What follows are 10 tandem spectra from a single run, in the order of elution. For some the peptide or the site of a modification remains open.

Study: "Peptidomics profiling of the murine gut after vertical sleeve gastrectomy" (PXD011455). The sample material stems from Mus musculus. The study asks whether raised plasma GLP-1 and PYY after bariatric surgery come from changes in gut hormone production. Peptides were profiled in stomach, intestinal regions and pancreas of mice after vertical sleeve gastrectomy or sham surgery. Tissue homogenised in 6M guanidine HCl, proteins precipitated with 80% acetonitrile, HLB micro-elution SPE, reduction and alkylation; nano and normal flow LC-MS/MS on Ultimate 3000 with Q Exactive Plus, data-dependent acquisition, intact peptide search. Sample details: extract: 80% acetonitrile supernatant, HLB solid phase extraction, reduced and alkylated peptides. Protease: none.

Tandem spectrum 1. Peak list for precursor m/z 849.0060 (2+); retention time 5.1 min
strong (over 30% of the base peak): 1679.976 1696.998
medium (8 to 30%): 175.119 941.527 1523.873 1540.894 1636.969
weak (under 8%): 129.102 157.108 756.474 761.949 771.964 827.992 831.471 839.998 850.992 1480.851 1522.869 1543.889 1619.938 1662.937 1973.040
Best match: RVTIMPKDIQLARR 60%; alternatively none of these 40%
Assigned peaks: y1-18 at 157.108 | y1 at 175.119 | y6 at 756.474 | b13^2+ at 761.949 | precursor-18^2+ at 839.998 | b8 at 941.527 | b13 at 1522.869 | y13-17 at 1523.873 | y13 at 1540.894 | precursor at 1696.998

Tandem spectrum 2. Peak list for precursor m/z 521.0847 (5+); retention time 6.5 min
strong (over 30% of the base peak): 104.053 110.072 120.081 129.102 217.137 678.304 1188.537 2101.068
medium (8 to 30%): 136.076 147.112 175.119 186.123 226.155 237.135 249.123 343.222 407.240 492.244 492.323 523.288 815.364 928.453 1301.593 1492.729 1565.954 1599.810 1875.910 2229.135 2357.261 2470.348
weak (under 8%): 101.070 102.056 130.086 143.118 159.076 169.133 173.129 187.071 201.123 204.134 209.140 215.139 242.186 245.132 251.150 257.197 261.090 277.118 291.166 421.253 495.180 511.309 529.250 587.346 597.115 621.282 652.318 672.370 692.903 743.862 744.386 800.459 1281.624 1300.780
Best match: MLKKPKFELGKLMELHGEGGSSGK 99%
Intensity explained: 74% | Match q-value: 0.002 | Stretches of unproven order: P5-K6, F7-E8, G10-K11, G19-S21
Assigned peaks: immonium E at 102.056 | immonium M at 104.053 | immonium H at 110.072 | immonium F at 120.081 | y1-18 at 129.102 | y1-17 at 130.086 | y1 at 147.112 | internal-GE-28 at 159.076 | y2-18 at 186.123 | internal-GE at 187.071 | y2 at 204.134 | a2 at 217.137 | internal-KP at 226.155 | internal-LK at 242.186 | b2 at 245.132 | internal-FE-28 at 249.123 | internal-LH at 251.150 | internal-KK at 257.197 | internal-ME at 261.090 | internal-FE at 277.118 | y3 at 291.166 | y6 at 492.244 | y11^2+ at 529.250 | y7 at 621.282 | internal-PKFELG at 672.370 | y8 at 678.304 | y15^2+ at 743.862 | y9 at 815.364 | y10 at 928.453 | y12 at 1188.537 | b11 at 1300.780 | y16 at 1599.810 | y18 at 1875.910 | y20 at 2101.068 | y22 at 2357.261 | y23 at 2470.348

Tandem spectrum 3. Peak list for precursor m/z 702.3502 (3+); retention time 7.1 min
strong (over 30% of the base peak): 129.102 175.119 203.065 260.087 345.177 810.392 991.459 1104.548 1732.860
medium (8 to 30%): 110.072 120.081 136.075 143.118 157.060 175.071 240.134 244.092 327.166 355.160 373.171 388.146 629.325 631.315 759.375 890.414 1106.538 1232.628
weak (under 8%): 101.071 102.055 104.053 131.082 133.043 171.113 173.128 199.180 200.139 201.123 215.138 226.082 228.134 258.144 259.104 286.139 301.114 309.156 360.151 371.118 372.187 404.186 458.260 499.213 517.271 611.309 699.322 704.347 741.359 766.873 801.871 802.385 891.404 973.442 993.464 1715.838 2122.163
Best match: SDGLLSGNEKITMQNLNDR 99%
Intensity explained: 76% | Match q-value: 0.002 | Stretches of unproven order: S1-D2, G7-E9, N17-D18
Assigned peaks: immonium Q at 101.071 | immonium E at 102.055 | immonium M at 104.053 | internal-GL-28 at 143.118 | internal-GL at 171.113 | internal-LS-28 at 173.128 | a2 at 175.071 | y1 at 175.119 | internal-NL-28 at 200.139 | internal-LS at 201.123 | b2 at 203.065 | internal-IT at 215.138 | internal-NE-18 at 226.082 | internal-NL at 228.134 | internal-EK-18 at 240.134 | internal-NE at 244.092 | internal-EK at 258.144 | internal-SGN at 259.104 | b3 at 260.087 | internal-DGL at 286.139 | internal-GNE at 301.114 | a4 at 345.177 | b4-18 at 355.160 | internal-NEK at 372.187 | b4 at 373.171 | internal-SGNE at 388.146 | y3 at 404.186 | y4 at 517.271 | y5 at 631.315 | y6-18 at 741.359 | y6 at 759.375 | y13^2+ at 766.873 | y14-17^2+ at 801.871 | y14^2+ at 810.392 | y7 at 890.414 | y8-18 at 973.442 | y8 at 991.459 | y9 at 1104.548 | y10 at 1232.628 | y15-17 at 1715.838 | y15 at 1732.860

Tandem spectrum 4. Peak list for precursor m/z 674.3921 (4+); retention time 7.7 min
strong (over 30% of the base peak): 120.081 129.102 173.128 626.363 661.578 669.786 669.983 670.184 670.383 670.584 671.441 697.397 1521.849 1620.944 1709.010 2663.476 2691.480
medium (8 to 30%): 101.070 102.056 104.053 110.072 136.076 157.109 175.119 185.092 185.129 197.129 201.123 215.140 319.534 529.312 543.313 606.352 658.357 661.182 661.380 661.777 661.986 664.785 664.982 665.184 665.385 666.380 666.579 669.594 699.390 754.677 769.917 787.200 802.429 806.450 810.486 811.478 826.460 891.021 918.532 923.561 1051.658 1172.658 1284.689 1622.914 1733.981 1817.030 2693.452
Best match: MQKEITALAPSTMKIKIIAPPERK 90%
Intensity explained: 23% | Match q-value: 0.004 | Stretches of unproven order: M1-A9, P10-I15, P21-K24
Assigned peaks: immonium Q at 101.070 | immonium E at 102.056 | immonium M at 104.053 | y1-18 at 129.102 | y4 at 529.312 | y5 at 626.363 | y6 at 697.397 | y7 at 810.486 | y8 at 923.561 | y9 at 1051.658 | y15 at 1709.010

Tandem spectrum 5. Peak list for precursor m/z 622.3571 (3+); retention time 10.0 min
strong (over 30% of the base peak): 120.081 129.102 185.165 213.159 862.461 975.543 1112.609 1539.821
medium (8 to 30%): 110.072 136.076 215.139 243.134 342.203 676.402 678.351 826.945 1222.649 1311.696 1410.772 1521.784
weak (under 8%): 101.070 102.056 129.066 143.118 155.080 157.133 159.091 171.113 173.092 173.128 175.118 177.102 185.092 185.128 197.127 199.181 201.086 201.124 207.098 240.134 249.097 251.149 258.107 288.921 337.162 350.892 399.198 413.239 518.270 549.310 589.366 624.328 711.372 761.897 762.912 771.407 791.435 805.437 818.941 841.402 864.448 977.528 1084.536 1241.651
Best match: LVLEVAQHLGESTVRTI 99%
Intensity explained: 71% | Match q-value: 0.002 | Stretches of unproven order: L1-V2, A6-Q7, T13-I17
Assigned peaks: immonium Q at 101.070 | immonium E at 102.056 | immonium H at 110.072 | internal-VA-28 at 143.118 | internal-VA at 171.113 | internal-TV-28 at 173.128 | a2 at 185.165 | internal-TV at 201.124 | b2 at 213.159 | y2-18 at 215.139 | internal-LE at 243.134 | internal-HL at 251.149 | internal-AQH at 337.162 | internal-VLE at 342.203 | internal-LEVA at 413.239 | y5 at 589.366 | y6 at 676.402 | y14-17^2+ at 761.897 | y7 at 805.437 | y15^2+ at 826.945 | y8 at 862.461 | y9 at 975.543 | y10 at 1112.609 | y11-18 at 1222.649 | y12 at 1311.696 | y13 at 1410.772 | y14-18 at 1521.784 | y14 at 1539.821

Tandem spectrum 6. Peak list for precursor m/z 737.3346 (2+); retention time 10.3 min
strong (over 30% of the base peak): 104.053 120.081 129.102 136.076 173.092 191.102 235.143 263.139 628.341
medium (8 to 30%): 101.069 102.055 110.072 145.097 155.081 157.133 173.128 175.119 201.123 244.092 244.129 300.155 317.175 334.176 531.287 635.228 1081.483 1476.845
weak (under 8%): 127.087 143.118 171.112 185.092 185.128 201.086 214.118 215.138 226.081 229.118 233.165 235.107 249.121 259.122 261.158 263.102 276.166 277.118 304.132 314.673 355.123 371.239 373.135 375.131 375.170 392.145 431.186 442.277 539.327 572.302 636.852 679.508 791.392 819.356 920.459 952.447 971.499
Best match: YVALDFENEMATA 90%
Intensity explained: 68% | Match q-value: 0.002 | Stretches of unproven order: Y1-V2, L4-N8, M10-A11, T12-A13
Assigned peaks: immonium E at 102.055 | immonium M at 104.053 | immonium F at 120.081 | immonium Y at 136.076 | internal-VA-28 at 143.118 | internal-AL-28 at 157.133 | internal-VA at 171.112 | y2-18 at 173.092 | internal-AL at 185.128 | y2 at 191.102 | internal-LD-28 at 201.123 | internal-EN-18 at 226.081 | internal-LD at 229.118 | internal-DF-28 at 235.107 | a2 at 235.143 | internal-EN at 244.092 | y3-18 at 244.129 | internal-FE-28 at 249.121 | internal-DF at 263.102 | b2 at 263.139 | internal-FE at 277.118 | internal-ALD at 300.155 | internal-MAT at 304.132 | b3 at 334.176 | internal-ENE-18 at 355.123 | internal-ENE at 373.135 | internal-NEM at 375.131 | y4-18 at 375.170 | internal-DFE at 392.145 | b8 at 952.447 | b9 at 1081.483

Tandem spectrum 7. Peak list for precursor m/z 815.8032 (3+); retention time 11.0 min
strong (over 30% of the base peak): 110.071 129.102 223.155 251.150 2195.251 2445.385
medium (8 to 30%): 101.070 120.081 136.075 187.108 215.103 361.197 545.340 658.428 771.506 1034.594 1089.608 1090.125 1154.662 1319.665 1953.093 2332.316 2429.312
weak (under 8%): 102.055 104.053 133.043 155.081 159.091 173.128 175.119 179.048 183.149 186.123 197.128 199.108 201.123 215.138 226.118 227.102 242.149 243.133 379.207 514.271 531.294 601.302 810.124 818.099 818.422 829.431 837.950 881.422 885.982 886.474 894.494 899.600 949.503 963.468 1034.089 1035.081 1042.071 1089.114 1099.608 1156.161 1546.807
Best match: HLQLAIRNDEELNKLLGRVTI 90%
Intensity explained: 66% | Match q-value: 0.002 | Stretches of unproven order: L4-D9, L12-N13, G17-I21
Assigned peaks: immonium Q at 101.070 | immonium E at 102.055 | immonium H at 110.071 | internal-VT-28 at 173.128 | internal-VT at 201.123 | y2-18 at 215.138 | a2 at 223.155 | internal-LQ at 242.149 | internal-EL at 243.133 | b2 at 251.150 | b3-18 at 361.197 | b3 at 379.207 | b9^2+ at 531.294 | y5 at 545.340 | y6 at 658.428 | y7 at 771.506 | precursor-17^3+ at 810.124 | b14-17^2+ at 829.431 | b14^2+ at 837.950 | b15-17^2+ at 885.982 | b15^2+ at 894.494 | y8 at 899.600 | y18^2+ at 1034.089 | y19-18^2+ at 1089.114 | y19-17^2+ at 1089.608 | y20^2+ at 1154.662 | b11 at 1319.665 | b13 at 1546.807 | y19 at 2195.251 | precursor at 2445.385

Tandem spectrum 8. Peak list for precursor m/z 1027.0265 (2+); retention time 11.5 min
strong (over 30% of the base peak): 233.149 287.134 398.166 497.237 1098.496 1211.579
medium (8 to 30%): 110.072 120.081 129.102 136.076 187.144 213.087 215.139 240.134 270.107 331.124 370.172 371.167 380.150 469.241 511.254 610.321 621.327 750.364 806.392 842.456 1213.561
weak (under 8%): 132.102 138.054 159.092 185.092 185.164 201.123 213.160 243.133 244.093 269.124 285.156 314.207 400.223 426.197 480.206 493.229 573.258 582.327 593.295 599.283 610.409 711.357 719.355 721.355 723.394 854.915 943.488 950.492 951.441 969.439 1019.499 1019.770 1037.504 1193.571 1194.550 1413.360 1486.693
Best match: SSSSLEKSYELPDGQVITI 90%
Intensity explained: 56% | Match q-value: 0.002 | Stretches of unproven order: S1-K7, P12-I17
Assigned peaks: y1 at 132.102 | immonium Y at 136.076 | y2-18 at 215.139 | y2 at 233.149 | b3-18 at 244.093 | internal-PDG at 270.107 | internal-GQV at 285.156 | internal-VIT at 314.207 | b4-18 at 331.124 | internal-PDGQ at 398.166 | internal-SYEL at 493.229 | internal-PDGQV at 497.237 | b6-18 at 573.258 | internal-PDGQVI at 610.321 | b7 at 719.355 | b8 at 806.392 | y8 at 842.456 | b9-18 at 951.441 | b9 at 969.439 | b10 at 1098.496 | b11-18 at 1193.571 | b11-17 at 1194.550 | b11 at 1211.579

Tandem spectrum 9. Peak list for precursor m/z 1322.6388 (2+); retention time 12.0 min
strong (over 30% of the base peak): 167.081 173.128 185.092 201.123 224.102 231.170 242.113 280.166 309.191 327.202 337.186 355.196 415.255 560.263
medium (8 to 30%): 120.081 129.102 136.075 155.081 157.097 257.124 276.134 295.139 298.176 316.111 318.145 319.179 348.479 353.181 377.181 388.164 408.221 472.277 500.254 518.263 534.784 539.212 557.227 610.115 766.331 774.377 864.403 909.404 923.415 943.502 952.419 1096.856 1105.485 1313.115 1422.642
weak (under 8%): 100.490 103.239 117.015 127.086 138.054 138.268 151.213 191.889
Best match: SLSTFQQMWISKQEYDEAGPSIV 60%; alternatively none of these 40%
Assigned peaks: immonium F at 120.081 | immonium Y at 136.075 | a2 at 173.128 | b2 at 201.123 | internal-GPS-18 at 224.102 | y2 at 231.170 | internal-GPS at 242.113 | internal-PSI-18 at 280.166 | internal-PSI at 298.176 | internal-DEA at 316.111 | internal-GPSI at 355.196 | internal-TFQ at 377.181 | internal-QQM at 388.164 | y4 at 415.255 | y5 at 472.277 | b5-18 at 518.263 | b7-18 at 774.377

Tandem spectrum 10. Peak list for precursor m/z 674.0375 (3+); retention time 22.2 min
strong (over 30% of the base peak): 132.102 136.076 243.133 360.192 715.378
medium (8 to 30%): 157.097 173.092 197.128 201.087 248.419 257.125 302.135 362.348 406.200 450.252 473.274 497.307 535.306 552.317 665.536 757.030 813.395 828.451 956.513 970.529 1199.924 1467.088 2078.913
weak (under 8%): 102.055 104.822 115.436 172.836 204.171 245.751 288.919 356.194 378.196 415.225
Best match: VGAGAPVYLAAVLEYLTAEI 90%
Intensity explained: 66% | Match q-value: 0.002 | Stretches of unproven order: V1-G2, A3-A5, P6-V7, L9-A11, V12-E19
Assigned peaks: immonium E at 102.055 | y1 at 132.102 | immonium Y at 136.076 | b2 at 157.097 | internal-TA at 173.092 | internal-PV at 197.128 | internal-AE at 201.087 | y2-18 at 243.133 | internal-GAGA at 257.125 | internal-TAE at 302.135 | b5 at 356.194 | internal-PVY at 360.192 | internal-LEY at 406.200 | internal-PVYL at 473.274 | b7 at 552.317 | b8 at 715.378 | b11 at 970.529